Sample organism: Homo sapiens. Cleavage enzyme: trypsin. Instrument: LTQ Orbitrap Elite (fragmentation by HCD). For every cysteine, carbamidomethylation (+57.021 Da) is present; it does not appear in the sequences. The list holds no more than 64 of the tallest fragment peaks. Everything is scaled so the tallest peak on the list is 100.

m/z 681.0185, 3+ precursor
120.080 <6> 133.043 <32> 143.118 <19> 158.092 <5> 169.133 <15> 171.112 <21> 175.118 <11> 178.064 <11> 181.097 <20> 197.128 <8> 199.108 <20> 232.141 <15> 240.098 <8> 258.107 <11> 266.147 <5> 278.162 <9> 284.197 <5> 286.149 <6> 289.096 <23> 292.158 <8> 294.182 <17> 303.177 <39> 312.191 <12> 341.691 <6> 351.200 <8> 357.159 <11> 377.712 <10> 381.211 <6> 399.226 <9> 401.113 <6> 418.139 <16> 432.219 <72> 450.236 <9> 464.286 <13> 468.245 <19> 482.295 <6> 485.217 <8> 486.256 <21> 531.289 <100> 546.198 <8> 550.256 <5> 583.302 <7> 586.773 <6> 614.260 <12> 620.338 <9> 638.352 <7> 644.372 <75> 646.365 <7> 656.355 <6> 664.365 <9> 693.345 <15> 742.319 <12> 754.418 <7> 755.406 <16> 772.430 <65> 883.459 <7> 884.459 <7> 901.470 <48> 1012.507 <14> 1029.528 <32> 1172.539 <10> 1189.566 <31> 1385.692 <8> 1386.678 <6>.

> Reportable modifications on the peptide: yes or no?
Negative.

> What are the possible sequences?
VAPTISSPVCQEQLVEAGR
Confidence in the match: 99%

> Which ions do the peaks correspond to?
531.289 is y5, 644.372 is y6, 432.219 is y4, 772.430 is y7, 901.470 is y8, 303.177 is y3, 133.043 is C(cam) immonium, 1029.528 is y9, 1189.566 is y10, 289.096 is internal-CQ, 486.256 is internal-PTISS, 171.112 is b2, 199.108 is internal-PT, 181.097 is internal-PT-18, 143.118 is a2, 294.182 is internal-PTI-18, 418.139 is internal-CQE, 755.406 is y7-17, 232.141 is y2, 169.133 is internal-PV-28, 693.345 is y12^2, 1012.507 is b10, 464.286 is b5-18, 312.191 is internal-PTI, 614.260 is internal-PVCQE, 742.319 is internal-PVCQEQ, 258.107 is internal-QE, 175.118 is y1, 357.159 is internal-PVC, 377.712 is y7-18^2, 1172.539 is y10-17, 399.226 is internal-PTIS, 351.200 is b4-18, 1385.692 is y12, 197.128 is internal-PV, 546.198 is internal-CQEQ, 240.098 is internal-QE-18, 485.217 is internal-PVCQ, 638.352 is b7-18, 754.418 is y7-18, 884.459 is y8-18 M+1, 883.459 is y8-18, 586.773 is y10-17^2, 482.295 is b5, 656.355 is b7, 286.149 is y3-17, 158.092 is y1-17, 266.147 is y5^2

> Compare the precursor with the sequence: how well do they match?
Taking 681.0176 as the calculated m/z, the error equals +1.3 ppm.

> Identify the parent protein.
Talin-1 (TLN1, Q9Y490), residues 723 to 741.